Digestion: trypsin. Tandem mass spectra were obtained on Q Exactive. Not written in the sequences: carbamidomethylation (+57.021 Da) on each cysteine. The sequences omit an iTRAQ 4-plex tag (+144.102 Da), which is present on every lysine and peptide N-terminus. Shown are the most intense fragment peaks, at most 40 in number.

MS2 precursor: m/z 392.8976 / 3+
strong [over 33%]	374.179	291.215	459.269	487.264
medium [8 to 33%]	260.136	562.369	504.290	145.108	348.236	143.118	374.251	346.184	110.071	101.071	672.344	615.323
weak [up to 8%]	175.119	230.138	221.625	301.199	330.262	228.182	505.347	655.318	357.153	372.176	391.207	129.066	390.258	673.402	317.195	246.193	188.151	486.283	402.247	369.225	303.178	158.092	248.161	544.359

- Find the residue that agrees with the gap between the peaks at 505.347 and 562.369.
  The residue matching the gap of 57.022 is glycine (G), residue mass 57.021.

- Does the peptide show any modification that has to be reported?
  No, none.

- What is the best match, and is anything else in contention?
  DNIQGITK, probability 0.99

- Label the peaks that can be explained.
  374.179 is b2+ | 291.215 is y1+ | 459.269 is a3+ | 487.264 is b3+ | 260.136 is b1+ | 562.369 is y4+ | 145.108 is whole tag | 374.251 is y2-H2O+ | 346.184 is a2+ | 101.071 is imm. Q | 672.344 is b5+ | 615.323 is b4+ | 505.347 is y3+ | 655.318 is b5-NH3+ | 357.153 is b2-NH3+ | 673.402 is y5-NH3+ | 544.359 is y4-H2O+

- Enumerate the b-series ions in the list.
  b1, b2, b3, b4 and b5.

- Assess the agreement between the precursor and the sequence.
  Theoretical m/z 392.8991; mass error -3.7 ppm.

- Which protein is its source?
  Histone H4 (H4c1, P62806), residues 25 to 32.

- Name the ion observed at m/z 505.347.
  The annotation at m/z 505.347 is y3+, which stands for the last 3 residues (ITK), charge 1+.